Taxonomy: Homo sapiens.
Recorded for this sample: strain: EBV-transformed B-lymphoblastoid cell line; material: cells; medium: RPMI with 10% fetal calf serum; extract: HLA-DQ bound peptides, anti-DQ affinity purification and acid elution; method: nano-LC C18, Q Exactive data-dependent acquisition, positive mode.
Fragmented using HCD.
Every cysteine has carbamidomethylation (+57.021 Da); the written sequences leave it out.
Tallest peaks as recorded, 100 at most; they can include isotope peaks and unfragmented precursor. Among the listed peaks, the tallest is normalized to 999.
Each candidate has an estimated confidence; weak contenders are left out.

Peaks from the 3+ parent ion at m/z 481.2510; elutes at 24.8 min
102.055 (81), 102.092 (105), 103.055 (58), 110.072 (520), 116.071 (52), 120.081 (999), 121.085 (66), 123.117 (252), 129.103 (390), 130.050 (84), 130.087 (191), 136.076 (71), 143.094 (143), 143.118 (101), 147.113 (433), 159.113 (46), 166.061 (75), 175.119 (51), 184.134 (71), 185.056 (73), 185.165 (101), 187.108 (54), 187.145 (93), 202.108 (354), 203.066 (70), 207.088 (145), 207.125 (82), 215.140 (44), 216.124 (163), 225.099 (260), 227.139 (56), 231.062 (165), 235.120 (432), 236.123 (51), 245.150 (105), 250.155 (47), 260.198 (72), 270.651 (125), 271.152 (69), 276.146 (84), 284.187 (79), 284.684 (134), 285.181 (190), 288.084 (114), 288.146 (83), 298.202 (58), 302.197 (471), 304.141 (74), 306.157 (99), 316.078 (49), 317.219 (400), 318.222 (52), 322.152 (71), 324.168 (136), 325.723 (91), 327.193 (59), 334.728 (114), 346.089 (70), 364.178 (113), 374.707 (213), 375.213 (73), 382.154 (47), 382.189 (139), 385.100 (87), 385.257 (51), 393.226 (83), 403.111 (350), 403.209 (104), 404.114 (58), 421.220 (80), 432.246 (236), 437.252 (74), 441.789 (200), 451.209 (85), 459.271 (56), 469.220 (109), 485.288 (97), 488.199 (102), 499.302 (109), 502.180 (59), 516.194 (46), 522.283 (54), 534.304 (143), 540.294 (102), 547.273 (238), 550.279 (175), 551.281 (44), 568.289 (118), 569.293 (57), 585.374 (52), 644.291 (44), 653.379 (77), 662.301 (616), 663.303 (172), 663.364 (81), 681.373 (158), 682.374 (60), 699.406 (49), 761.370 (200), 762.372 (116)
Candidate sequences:
1. FPHSVLVDDDGIK (confidence 99%)
Modifications: none | Calculated mass: 1440.7249 Da | Explained intensity: 53% | Backbone bonds with an ion: 10 of 12 | Species: Homo sapiens | Measured neutral mass: 1440.731 Da | Order taken from the database: F1-H3
Explained peaks: y1 147.11 | y2 260.20 | y3 317.22 | y3^2+ 159.11 | y4 432.25 | y5 547.27 | y6 662.30 | y7 761.37 | b3 382.19 | b4 469.22 | b5 568.29 | b6 681.37 | y1-18 129.10 | y1-17 130.09 | y6-18 644.29 | b3-18 364.18 | b4-18 451.21 | b5-18 550.28 | b6-18 663.36 | a5 540.29 | a6 653.38 | DDG internal 288.08 | PHS-18 internal 304.14 | HSV-18 internal 306.16 | PHS internal 322.15 | HSV internal 324.17 | DDD internal 346.09 | DDDG internal 403.11 | PHSV internal 421.22 | HSVL internal 437.25 | PHSVL internal 534.30 | H immonium 110.07 | F immonium 120.08 | F immonium M+1 121.09 | y3 M+1 318.22 | DDDG internal M+1 404.11 | b5-18 M+1 551.28 | b5 M+1 569.29 | y6 M+1 663.30 | b6 M+1 682.37 | y7 M+1 762.37